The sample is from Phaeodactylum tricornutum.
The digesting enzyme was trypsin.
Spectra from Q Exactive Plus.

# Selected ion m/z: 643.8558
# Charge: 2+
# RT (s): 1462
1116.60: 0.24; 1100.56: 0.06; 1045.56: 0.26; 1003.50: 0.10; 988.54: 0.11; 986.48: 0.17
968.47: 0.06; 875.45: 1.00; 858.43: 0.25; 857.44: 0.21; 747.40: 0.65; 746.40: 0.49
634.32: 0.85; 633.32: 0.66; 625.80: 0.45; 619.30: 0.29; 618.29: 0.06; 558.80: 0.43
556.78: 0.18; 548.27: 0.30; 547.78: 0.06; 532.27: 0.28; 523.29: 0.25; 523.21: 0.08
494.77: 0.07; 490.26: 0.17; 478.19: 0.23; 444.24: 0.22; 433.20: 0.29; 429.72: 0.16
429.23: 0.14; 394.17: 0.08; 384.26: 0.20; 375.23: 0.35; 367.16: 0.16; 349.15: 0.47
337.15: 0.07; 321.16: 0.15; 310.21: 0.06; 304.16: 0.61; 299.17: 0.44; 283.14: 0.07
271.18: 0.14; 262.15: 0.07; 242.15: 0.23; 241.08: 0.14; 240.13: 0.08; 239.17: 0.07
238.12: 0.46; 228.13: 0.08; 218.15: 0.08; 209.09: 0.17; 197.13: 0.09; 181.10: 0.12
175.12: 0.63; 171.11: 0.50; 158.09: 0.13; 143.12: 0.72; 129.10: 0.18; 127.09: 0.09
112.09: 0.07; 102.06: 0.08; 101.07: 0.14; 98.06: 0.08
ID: GLAGIQKEDLSR
Match probability: 0.99
Modifications: none
Calculated monoisotopic mass: 1285.6990 Da
Precursor mass error: -1.5 ppm
Cleavages seen: 10 of 11
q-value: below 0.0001
Protein: Triosephosphate isomerase (PHATRDRAFT_50738, B7FT67)
Position in protein: 188-199
Taxon: Phaeodactylum tricornutum
What each peak is:
| m/z | ion |
|---|---|
| 175.12 | y1 +R |
| 262.15 | y2 +S |
| 375.23 | y3 +L |
| 490.26 | y4 +D |
| 619.30 | y5 +E |
| 747.40 | y6 +K |
| 875.45 | y7 +Q |
| 988.54 | y8 +I |
| 494.77 | y8 2+ |
| 1045.56 | y9 +G |
| 523.29 | y9 2+ |
| 1116.60 | y10 +A |
| 558.80 | y10 2+ |
| 171.11 | b2 +GL |
| 242.15 | b3 +A |
| 299.17 | b4 +G |
| 158.09 | y1-NH3 |
| 857.44 | y7-H2O |
| 858.43 | y7-NH3 |
| 429.23 | y7-H2O 2+ |
| 429.72 | y7-NH3 2+ |
| 143.12 | a2 |
| 271.18 | a4 |
| 101.07 | immonium Q |
| 102.06 | immonium E |
| 112.09 | immonium R-NH3 |